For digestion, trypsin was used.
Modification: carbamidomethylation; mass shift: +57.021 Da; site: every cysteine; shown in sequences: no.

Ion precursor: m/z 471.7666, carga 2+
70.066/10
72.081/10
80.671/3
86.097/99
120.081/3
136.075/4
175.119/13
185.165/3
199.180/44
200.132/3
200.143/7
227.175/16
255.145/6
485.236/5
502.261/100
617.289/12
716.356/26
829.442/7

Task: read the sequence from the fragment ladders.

Neutral mass 941.519 Da (precursor m/z 471.7666, 2+).

The y series is read from the C-terminus and starts from water plus a proton (19.018):
y1 175.119: +156.101 = R
y ion 502.261: +327.142 = a gap (residues unknown)
y ion 617.289: +115.028 = D
y ion 716.356: +99.067 = V
y ion 829.442: +113.086 = L/I
From the end of the y ladder to the whole peptide (MH+): 113.08 = L/I

Sequence with mass gaps: LLVD<gap 327.142>R. L stands for leucine or isoleucine, which have the same mass.

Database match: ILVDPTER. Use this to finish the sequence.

327.142: PTE, 327.143 by calculation
Whole peptide: calculated 941.518 Da, measured 941.519.

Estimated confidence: 0.99
Peak assignments: {"P immonium": 70.066, "V immonium": 72.081, "L/I immonium": 86.097, "y1": 175.119, "a2": 199.180, "b2": 227.175, "y4-NH3": 485.236, "y4": 502.261, "y5": 617.289, "y6": 716.356, "y7": 829.442}